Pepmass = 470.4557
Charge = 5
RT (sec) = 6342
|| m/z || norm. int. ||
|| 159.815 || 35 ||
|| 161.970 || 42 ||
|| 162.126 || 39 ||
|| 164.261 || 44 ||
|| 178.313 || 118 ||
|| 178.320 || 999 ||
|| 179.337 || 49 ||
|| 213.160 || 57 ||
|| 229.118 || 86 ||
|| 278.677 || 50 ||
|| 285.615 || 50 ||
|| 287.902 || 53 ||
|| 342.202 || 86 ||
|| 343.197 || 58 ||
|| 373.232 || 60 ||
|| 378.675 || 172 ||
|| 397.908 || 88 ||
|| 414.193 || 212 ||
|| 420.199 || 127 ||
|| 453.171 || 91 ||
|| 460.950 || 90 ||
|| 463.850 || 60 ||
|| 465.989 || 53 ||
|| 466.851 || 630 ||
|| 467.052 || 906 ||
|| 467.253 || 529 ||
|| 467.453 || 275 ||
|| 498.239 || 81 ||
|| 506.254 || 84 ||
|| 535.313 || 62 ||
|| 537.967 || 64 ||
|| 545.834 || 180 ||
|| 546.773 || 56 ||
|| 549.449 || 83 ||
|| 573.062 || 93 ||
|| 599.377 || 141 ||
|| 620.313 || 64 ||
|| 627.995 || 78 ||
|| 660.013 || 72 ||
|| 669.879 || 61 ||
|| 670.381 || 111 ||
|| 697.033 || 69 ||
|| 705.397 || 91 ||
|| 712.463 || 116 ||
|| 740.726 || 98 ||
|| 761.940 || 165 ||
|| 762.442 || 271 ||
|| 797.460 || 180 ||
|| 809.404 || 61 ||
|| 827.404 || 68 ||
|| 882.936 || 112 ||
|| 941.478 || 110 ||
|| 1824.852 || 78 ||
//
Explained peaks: 545.834 -> y10++, 397.908 -> y11+++ +T, 373.232 -> z3 +NKK, 669.879 -> z12++, 705.397 -> z13++ +A, 761.940 -> z14++ +L, 797.460 -> z15++ +A, 697.033 -> z19+++, 420.199 -> b11+++, 378.675 -> c6++, 414.193 -> c7++ +A, 506.254 -> c9++ +LA, 809.404 -> c15++, 882.936 -> c16++ +F, 466.851 -> prec-H2O^5, 467.052 -> prec-NH3^5, 213.160 -> int(IV), 343.197 -> int(GTIA), 467.253 -> prec-NH3^5 13C, 467.453 -> prec-NH3^5 13C2, 762.442 -> z14++ 13C
Call: DKDGHWALAYTGTIAFIVNKK
Confidence: 99%
Mods: none | Formula: C109H166N28O30 | Calculated mass: 2347.2325 Da | Precursor error: +4.1 ppm | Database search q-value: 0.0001 | Residues whose order the peaks leave open: D1-K2, D3-W6, G12-A15, I17-V18, N19-K21

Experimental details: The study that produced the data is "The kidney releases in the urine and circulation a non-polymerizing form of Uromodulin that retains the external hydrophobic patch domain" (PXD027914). Conditions of this sample: organism: Homo sapiens; method: Orbitrap Fusion Lumos, trypsin digest, EThcD. The protein sample was treated with trypsin for digestion. Fragmentation by EThcD.